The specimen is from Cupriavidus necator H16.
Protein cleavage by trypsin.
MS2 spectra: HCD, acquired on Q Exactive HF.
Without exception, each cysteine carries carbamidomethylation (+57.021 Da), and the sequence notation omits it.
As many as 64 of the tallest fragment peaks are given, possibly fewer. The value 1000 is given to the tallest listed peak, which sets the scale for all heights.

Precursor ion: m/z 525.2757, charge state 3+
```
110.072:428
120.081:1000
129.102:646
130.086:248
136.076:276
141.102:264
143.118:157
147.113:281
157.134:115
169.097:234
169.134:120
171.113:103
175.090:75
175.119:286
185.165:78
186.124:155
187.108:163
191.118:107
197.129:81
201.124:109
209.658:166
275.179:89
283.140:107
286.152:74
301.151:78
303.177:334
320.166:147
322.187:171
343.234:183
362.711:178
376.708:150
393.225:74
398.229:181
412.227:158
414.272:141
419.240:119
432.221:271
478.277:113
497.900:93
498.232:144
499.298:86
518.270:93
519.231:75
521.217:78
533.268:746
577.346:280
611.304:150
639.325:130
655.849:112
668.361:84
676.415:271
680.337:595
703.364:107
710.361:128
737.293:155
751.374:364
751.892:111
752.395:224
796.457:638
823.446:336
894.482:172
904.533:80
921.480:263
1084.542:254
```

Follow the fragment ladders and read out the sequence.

At charge 3+, a precursor m/z of 525.2757 gives a neutral mass of 1572.805 Da.

Start at 19.018 (water plus a proton) and follow the y series from the C-terminus:
y1 175.119: +156.101 = R
y2 303.177: +128.058 = Q
y3 432.221: +129.044 = E
y4 533.268: +101.047 = T
y5 680.337: +147.069 = F
y6 751.374: +71.037 = A
y8 921.480: +170.106 = a gap (could be A + V, or G + L/I, in either order)
y9 1084.542: +163.062 = Y
End of the y ladder to MH+: 489.27 = a gap, left open

b ions in order from the N-terminus, measured from a proton (1.007):
b2 169.097: +168.090 = a gap (could be A + P, in either order)
b? 710.361: +541.264 = a gap, left open
b? 823.446: +113.085 = L/I
b? 894.482: +71.036 = A

Between the cleavages of b 169.097 and y 1084.542, by the precursor mass: 321.18 = a gap, left open
Between the cleavages of b 710.361 and y 921.480, by the precursor mass: 57.02 = G

Putting the steps together: {168.090}{321.18}YGLAFTEQR. This is not a full sequence. Each L may be isoleucine.

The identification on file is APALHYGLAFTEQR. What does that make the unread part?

AP accounts for the 168.090 gap (calc. 168.090).
ALH accounts for the 321.18 gap (calc. 321.180).
Peptide mass: 1572.805 Da (calculated).

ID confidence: 99%
Explained peaks: 110.072: H immonium; 120.081: F immonium; 136.076: Y immonium; 141.102: a2; 143.118: GL-CO internal; 169.097: b2; 171.113: GL internal; 175.119: y1; 286.152: y2-NH3; 303.177: y2; 322.187: ALH internal; 412.227: b8++; 419.240: PALH internal; 432.221: y3; 533.268: y4; 611.304: y10++; 639.325: PALHYG internal; 680.337: y5; 703.364: y12++; 710.361: b7; 751.374: y6; 751.892: y13++; 823.446: b8; 894.482: b9; 921.480: y8; 1084.542: y9